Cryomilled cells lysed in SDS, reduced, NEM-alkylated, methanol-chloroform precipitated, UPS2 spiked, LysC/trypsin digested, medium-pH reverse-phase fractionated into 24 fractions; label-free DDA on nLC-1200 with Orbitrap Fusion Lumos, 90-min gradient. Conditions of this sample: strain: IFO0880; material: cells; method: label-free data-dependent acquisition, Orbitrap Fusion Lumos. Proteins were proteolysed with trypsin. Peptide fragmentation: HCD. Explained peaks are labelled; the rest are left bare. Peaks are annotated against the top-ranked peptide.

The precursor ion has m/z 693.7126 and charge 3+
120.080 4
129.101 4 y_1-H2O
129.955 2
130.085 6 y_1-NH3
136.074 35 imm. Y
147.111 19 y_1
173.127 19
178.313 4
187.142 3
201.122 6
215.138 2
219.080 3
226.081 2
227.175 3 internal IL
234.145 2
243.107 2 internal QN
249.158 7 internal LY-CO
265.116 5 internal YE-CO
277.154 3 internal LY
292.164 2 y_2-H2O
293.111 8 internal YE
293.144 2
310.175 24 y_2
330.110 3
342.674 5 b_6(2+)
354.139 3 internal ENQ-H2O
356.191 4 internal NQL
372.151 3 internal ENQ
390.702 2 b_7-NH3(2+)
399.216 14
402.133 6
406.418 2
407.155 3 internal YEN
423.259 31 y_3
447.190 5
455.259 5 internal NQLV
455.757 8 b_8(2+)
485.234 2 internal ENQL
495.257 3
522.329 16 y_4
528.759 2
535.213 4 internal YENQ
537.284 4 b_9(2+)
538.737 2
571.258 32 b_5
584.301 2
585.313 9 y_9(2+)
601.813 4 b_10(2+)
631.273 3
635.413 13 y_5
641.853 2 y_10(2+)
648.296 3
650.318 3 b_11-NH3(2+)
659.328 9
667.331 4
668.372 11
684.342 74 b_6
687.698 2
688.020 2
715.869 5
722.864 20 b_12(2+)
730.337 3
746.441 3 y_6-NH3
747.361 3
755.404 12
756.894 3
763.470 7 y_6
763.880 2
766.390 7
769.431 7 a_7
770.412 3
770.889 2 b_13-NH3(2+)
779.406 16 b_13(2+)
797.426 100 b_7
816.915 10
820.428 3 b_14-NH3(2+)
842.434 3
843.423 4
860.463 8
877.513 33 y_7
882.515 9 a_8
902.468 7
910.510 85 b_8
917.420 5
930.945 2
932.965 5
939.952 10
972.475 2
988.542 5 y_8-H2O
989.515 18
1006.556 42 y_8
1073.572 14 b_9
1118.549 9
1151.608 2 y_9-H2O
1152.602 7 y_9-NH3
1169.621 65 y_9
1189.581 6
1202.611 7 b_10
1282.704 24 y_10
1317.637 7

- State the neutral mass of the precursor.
  A neutral mass of 2078.116 Da follows from (m/z − 1.00728) × 3.

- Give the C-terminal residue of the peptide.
  Lysine, K.

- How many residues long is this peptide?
  It has 17 residues.

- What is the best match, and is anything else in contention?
  RQNGDILLYENQLVLYK
Estimated probability: 0.99

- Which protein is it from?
  Coatomer subunit zeta (RHTO0S_05e03334g, A0A061B0A6, Rhodotorula toruloides), residues 62 to 78; it is shared, with other genes numbering 1.